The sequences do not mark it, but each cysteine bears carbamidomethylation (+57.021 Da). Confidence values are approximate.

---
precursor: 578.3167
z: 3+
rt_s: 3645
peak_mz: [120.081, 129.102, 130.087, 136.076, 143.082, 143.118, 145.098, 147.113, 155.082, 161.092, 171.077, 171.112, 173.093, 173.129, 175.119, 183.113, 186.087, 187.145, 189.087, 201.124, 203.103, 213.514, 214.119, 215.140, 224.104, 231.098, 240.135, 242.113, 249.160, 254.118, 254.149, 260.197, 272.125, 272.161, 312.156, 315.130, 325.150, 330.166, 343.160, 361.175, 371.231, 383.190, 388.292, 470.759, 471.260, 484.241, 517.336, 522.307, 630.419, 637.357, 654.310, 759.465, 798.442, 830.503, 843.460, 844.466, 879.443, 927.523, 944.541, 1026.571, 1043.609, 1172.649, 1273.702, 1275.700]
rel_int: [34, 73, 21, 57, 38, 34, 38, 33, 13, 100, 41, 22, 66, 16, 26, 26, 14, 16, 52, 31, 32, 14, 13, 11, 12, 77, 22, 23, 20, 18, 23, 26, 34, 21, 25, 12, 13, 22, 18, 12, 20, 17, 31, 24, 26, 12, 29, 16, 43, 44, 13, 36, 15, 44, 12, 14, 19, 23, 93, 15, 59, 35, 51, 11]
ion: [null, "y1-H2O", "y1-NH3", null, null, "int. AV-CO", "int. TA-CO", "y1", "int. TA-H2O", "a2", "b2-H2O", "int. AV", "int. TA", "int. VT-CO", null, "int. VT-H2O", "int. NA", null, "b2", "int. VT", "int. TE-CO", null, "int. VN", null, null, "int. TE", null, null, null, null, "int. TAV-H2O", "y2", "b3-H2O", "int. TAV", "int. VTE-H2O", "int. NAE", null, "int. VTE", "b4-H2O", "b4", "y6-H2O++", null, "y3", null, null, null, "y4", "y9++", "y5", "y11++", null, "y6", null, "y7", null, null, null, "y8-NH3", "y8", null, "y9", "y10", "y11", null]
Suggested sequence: TSTAVTEVNAELEKLK
Confidence in the match: high, 99%
Close rivals: n/a
Modified residues: none
Chemical formula: C74H129N19O28
Error: +1.6 ppm
Matched intensity: 75%
Protein: Uncharacterized protein (DPMN_088340, A0A9D4QX75)
Taxon: Dreissena polymorpha
Order not fixed by the main ion series: T1-S2, T3-A4

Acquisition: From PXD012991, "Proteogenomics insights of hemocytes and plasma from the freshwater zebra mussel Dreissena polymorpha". The biological source of the sample is Dreissena polymorpha. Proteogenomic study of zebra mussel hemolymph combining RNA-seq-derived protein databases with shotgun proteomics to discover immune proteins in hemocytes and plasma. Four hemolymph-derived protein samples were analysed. Cleavage enzyme: trypsin. The measurements were made on Q Exactive.